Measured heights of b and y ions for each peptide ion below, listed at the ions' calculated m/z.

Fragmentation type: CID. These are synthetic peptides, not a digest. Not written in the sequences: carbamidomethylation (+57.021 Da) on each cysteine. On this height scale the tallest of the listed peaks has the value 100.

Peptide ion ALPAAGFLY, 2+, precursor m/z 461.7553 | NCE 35
182.081 [60] "y1"
185.128 [12] "b2"
282.181 [2] "b3"
295.165 [23] "y2"
353.218 [12] "b4"
424.255 [53] "b5"
442.234 [31] "y3"
481.277 [38] "b6"
499.255 [52] "y4"
570.292 [19] "y5"
628.345 [26] "b7"
641.329 [3] "y6"
738.382 [36] "y7"
741.429 [100] "b8"

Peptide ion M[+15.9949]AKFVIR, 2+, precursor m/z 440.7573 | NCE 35
175.119 [15] "y1"
219.080 [13] "b2"
267.674 [9] "y4++"
288.203 [14] "y2"
297.159 [1] "b5++"
331.721 [29] "y5++"
347.175 [5] "b3"
367.240 [9] "y6++"
387.271 [27] "y3"
494.243 [5] "b4"
534.340 [100] "y4"
593.312 [5] "b5"
662.435 [37] "y5"
706.396 [12] "b6"
733.472 [8] "y6"

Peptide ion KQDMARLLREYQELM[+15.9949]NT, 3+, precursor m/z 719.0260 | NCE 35
234.108 [3] "y2"
252.118 [1] "b4++"
257.161 [2] "b2"
372.188 [5] "b3"
381.144 [3] "y3"
422.229 [2] "b7++"
494.228 [3] "y4"
503.228 [4] "b4"
574.265 [6] "b5"
600.272 [17] "y9++"
621.343 [13] "b10++"
623.271 [7] "y5"
713.356 [1] "y11++"
730.366 [6] "b6"
751.329 [3] "y6"
766.904 [9] "b12++"
791.406 [7] "y12++"
831.425 [42] "b13++"
843.451 [9] "b7"
887.967 [33] "b14++"
892.445 [18] "y14++"
914.392 [8] "y7"
949.959 [28] "y15++"
956.535 [5] "b8"
961.485 [100] "b15++"
1013.988 [65] "y16++"
1018.506 [46] "b16++"
1043.435 [1] "y8"
1112.636 [1] "b9"
1199.536 [1] "y9"
1241.678 [1] "b10"
1312.620 [1] "y10"
1404.742 [1] "b11"
1425.704 [1] "y11"

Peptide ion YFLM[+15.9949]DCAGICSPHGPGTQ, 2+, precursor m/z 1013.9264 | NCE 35
305.146 [1] "y3"
311.139 [2] "b2"
402.198 [2] "y4"
424.223 [4] "b3"
459.220 [9] "y5"
470.701 [1] "y9++"
527.243 [1] "y10++"
571.258 [5] "b4"
591.272 [1] "y12++"
596.279 [19] "y6"
671.287 [1] "y13++"
686.285 [9] "b5"
693.331 [34] "y7"
728.801 [1] "y14++"
780.363 [40] "y8"
784.820 [1] "b13++"
802.319 [11] "y15++"
813.331 [1] "b14++"
846.316 [7] "b6"
858.861 [40] "y16++"
861.857 [1] "b15++"
890.368 [3] "b16++"
917.353 [18] "b7"
932.395 [19] "y17++"
940.394 [100] "y9"
940.892 [100] "b17++"
974.375 [10] "b8"
1053.478 [17] "y10"
1087.459 [40] "b9"
1110.500 [56] "y11"
1181.537 [22] "y12"
1247.489 [32] "b10"
1334.521 [16] "b11"
1341.567 [24] "y13"
1431.574 [1] "b12"
1456.594 [25] "y14"
1568.633 [8] "b13"
1603.630 [6] "y15"
1625.655 [6] "b14"
1716.714 [1] "y16"
1779.729 [1] "b16"
1863.782 [1] "y17"
1880.776 [1] "b17"

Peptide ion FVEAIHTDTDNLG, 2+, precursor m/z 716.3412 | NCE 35
247.144 [3] "b2"
303.166 [1] "y3"
376.187 [2] "b3"
418.193 [1] "y4"
447.224 [2] "b4"
457.224 [1] "b8++"
493.233 [1] "y9++"
507.748 [1] "b9++"
519.241 [1] "y5"
560.308 [3] "b5"
565.262 [2] "b10++"
593.273 [1] "y11++"
622.283 [38] "b11++"
634.268 [1] "y6"
678.825 [100] "b12++"
697.367 [4] "b6"
735.316 [1] "y7"
798.414 [2] "b7"
872.374 [5] "y8"
913.441 [4] "b8"
985.458 [2] "y9"
1014.489 [4] "b9"
1056.496 [3] "y10"
1129.516 [6] "b10"
1185.538 [5] "y11"
1243.559 [14] "b11"
1284.607 [1] "y12"

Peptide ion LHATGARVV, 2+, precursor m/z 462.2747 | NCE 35
212.121 [1] "b4++"
217.155 [1] "y2"
222.650 [1] "y4++"
240.632 [1] "b5++"
251.150 [69] "b2"
251.161 [69] "y5++"
276.150 [1] "b6++"
301.685 [1] "y6++"
322.187 [24] "b3"
337.203 [1] "y7++"
354.201 [4] "b7++"
373.256 [1] "y3"
403.735 [16] "b8++"
405.733 [46] "y8++"
423.235 [5] "b4"
480.257 [1] "b5"
501.314 [12] "y5"
551.294 [1] "b6"
602.362 [33] "y6"
673.399 [100] "y7"
707.395 [1] "b7"
806.463 [1] "b8"
810.458 [1] "y8"

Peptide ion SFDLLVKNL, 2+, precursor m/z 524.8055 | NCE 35
235.108 [20] "b2"
237.158 [1] "y4++"
246.145 [44] "y2"
350.135 [32] "b3"
350.242 [32] "y6++"
374.240 [95] "y3"
402.237 [2] "b7++"
407.755 [1] "y7++"
459.258 [37] "b8++"
463.219 [33] "b4"
473.308 [100] "y4"
481.289 [2] "y8++"
576.303 [63] "b5"
586.392 [57] "y5"
675.371 [96] "b6"
699.476 [19] "y6"
803.466 [42] "b7"
814.503 [60] "y7"
917.509 [56] "b8"
961.572 [1] "y8"

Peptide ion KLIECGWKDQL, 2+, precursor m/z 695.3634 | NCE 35
242.186 [27] "b2"
260.160 [7] "y2"
345.184 [1] "y5++"
351.186 [1] "b6++"
355.270 [27] "b3"
375.187 [10] "y3"
444.226 [1] "b7++"
484.313 [26] "b4"
503.282 [41] "y4"
508.273 [2] "b8++"
518.232 [11] "y8++"
565.787 [44] "b9++"
574.774 [10] "y9++"
629.816 [100] "b10++"
631.316 [19] "y10++"
644.344 [27] "b5"
689.362 [3] "y5"
701.365 [7] "b6"
746.383 [32] "y6"
887.444 [92] "b7"
906.414 [68] "y7"
1015.539 [75] "b8"
1035.456 [51] "y8"
1130.566 [61] "b9"
1148.541 [74] "y9"
1258.625 [1] "b10"
1261.625 [42] "y10"

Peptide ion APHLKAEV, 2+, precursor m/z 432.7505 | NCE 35
169.097 [1] "b2"
210.124 [1] "b4++"
247.129 [1] "y2"
280.176 [1] "y5++"
306.156 [2] "b3"
309.690 [1] "b6++"
318.166 [1] "y3"
348.706 [100] "y6++"
374.211 [3] "b7++"
397.232 [11] "y7++"
419.240 [1] "b4"
446.261 [2] "y4"
547.335 [1] "b5"
559.345 [6] "y5"
618.372 [1] "b6"
696.404 [6] "y6"
747.415 [2] "b7"
793.457 [1] "y7"

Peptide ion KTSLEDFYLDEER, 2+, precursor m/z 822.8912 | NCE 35
230.150 [1] "b2"
304.162 [29] "y2"
317.182 [1] "b3"
411.206 [1] "b7++"
430.266 [5] "b4"
433.204 [45] "y3"
486.227 [1] "y7++"
548.231 [24] "y4"
549.279 [4] "b9++"
559.309 [11] "b5"
608.262 [1] "y9++"
661.315 [34] "y5"
664.804 [1] "y10++"
671.314 [1] "b11++"
674.336 [43] "b6"
708.320 [1] "y11++"
758.844 [4] "y12++"
824.378 [1] "y6"
971.447 [100] "y7"
984.467 [14] "b8"
1086.474 [80] "y8"
1097.551 [14] "b9"
1212.578 [38] "b10"
1215.516 [53] "y9"
1328.600 [19] "y10"
1341.621 [21] "b11"
1415.633 [61] "y11"
1470.663 [7] "b12"
1516.680 [53] "y12"

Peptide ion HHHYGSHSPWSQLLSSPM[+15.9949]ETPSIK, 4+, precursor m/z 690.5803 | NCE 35
240.438 [3] "b6+++"
260.197 [3] "y2"
273.168 [1] "y5++"
275.125 [4] "b2"
286.125 [1] "b7+++"
288.127 [1] "b4++"
315.135 [2] "b8+++"
347.229 [2] "y3"
347.486 [2] "b9+++"
360.154 [2] "b6++"
409.513 [1] "b10+++"
411.207 [2] "y7++"
412.184 [2] "b3"
428.684 [3] "b7++"
438.523 [2] "b11+++"
444.282 [21] "y4"
459.734 [80] "y8++"
472.200 [11] "b8++"
481.210 [9] "b12+++"
503.250 [28] "y9++"
518.904 [57] "b13+++"
520.726 [3] "b9++"
545.329 [8] "y5"
546.766 [9] "y10++"
556.599 [100] "b14+++"
575.247 [3] "b4"
585.610 [25] "b15+++"
603.308 [16] "y11++"
614.620 [10] "b16+++"
632.269 [5] "b5"
646.971 [14] "b17+++"
657.282 [3] "b11++"
674.372 [16] "y6"
681.007 [2] "y18+++"
721.311 [21] "b12++"
723.879 [2] "y13++"
738.997 [12] "b19+++"
767.395 [2] "y14++"
772.680 [45] "b20+++"
777.853 [72] "b13++"
783.379 [3] "y21+++"
821.407 [6] "y7"
829.065 [6] "y22+++"
834.395 [66] "b14++"
856.360 [5] "b7"
860.435 [2] "y15++"
871.736 [27] "b23+++"
874.752 [7] "y23+++"
877.911 [17] "b15++"
918.460 [58] "y8"
921.427 [52] "b16++"
943.392 [3] "b8"
969.953 [3] "b17++"
1005.492 [14] "y9"
1040.445 [2] "b9"
1092.524 [23] "y10"
1158.516 [2] "b20++"
1174.565 [1] "y21++"
1205.608 [2] "y11"
1226.524 [1] "b10"
1250.559 [1] "b22++"
1307.101 [1] "b23++"
1318.692 [1] "y12"

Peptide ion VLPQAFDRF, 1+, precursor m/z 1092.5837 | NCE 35
310.213 [1] "b3"
322.187 [49] "y2"
437.214 [4] "y3"
438.271 [2] "b4"
509.308 [6] "b5"
584.283 [6] "y4"
655.320 [20] "y5"
656.377 [10] "b6"
771.404 [2] "b7"
783.378 [3] "y6"
880.431 [43] "y7"
927.505 [100] "b8"
993.515 [7] "y8"